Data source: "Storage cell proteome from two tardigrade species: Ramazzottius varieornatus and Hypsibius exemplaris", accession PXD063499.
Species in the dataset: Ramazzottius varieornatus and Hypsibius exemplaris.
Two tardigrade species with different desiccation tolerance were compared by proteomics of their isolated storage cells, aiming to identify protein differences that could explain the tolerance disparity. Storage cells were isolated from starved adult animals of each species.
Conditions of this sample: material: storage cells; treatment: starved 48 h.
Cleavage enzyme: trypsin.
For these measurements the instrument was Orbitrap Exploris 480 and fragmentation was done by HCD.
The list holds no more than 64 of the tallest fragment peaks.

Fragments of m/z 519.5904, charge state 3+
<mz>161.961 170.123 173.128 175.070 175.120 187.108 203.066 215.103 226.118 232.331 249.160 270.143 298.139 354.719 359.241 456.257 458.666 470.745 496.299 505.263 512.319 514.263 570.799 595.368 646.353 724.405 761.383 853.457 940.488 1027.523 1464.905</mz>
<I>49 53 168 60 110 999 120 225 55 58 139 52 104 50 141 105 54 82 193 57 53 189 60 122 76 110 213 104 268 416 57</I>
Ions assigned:
175.120	y(1) +R
359.241	y(3) +AI
496.299	y(4) +H
595.368	y(5) +V
724.405	y(6) +E
853.457	y(7) +E
940.488	y(8) +S
470.745	y(8)^2+
1027.523	y(9) +S
514.263	y(9)^2+
570.799	y(10)^2+ +L
215.103	b(2) +DV
505.263	y(9)-18^2+
187.108	a(2)
175.070	int. SS
203.066	int. DS
Peptide matches: {"DVDSLSSEEVHAIR": 0.99}
Modified residues: none; Chemical formula: C64H105N19O26; Precursor mass error: +1.0 ppm; Matched intensity: 72%; Bonds covered: 10 of 13; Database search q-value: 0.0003; Neutral mass: 1555.749 Da; Stretches of unproven order: D1-V2, D3-S4, A12-I13